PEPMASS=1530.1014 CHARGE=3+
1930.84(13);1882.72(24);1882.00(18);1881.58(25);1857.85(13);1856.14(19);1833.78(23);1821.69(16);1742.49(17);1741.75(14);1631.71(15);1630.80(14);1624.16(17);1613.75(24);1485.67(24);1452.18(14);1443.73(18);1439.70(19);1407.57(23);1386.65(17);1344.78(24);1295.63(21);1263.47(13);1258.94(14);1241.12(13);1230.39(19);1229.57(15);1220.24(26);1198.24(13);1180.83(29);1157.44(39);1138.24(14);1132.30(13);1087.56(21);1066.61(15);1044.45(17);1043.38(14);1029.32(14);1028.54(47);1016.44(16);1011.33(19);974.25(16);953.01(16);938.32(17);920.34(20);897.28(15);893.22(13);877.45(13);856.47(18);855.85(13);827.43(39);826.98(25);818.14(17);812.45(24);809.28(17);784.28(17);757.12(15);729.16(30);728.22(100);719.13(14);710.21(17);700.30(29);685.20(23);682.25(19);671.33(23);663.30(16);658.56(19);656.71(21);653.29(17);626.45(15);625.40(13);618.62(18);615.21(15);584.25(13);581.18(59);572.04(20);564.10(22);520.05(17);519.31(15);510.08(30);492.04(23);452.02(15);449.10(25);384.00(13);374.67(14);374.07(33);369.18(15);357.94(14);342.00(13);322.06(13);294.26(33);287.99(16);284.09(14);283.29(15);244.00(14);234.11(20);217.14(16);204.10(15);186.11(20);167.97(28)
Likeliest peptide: [Carbamyl]-LHTDAFVPGQPFELQFLVLENEYQVFVNNKPIC[Carbamidomethyl]QFAHR
Estimated probability: 0.40
Also possible: something unlisted [0.60]
Precursor neutral mass: 4587.282 Da
Assigned peaks:
| m/z | ion |
|---|---|
| 818.14 | y6 |
| 1028.54 | y8 |
| 1630.80 | y13 |
| 1857.85 | y15 |
| 1881.58 | y31++ |
| 1930.84 | y32++ |
| 294.26 | b2 |
| 510.08 | b4 |
| 581.18 | b5 |
| 728.22 | b6 |
| 827.43 | b7 |
| 1613.75 | y13-NH3 |
| 710.21 | b6-H2O |
| 809.28 | b7-H2O |
| 700.30 | a6 |
| 1011.33 | y8-NH3 or y16++ |
| 1220.24 | b21++ or b31+++ |
| 729.16 | b6 13C |
| 1631.71 | y13 13C |

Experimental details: Digestion was done with trypsin. Acquired with HCD fragmentation. Fragment m/z values are accurate only to about 0.5.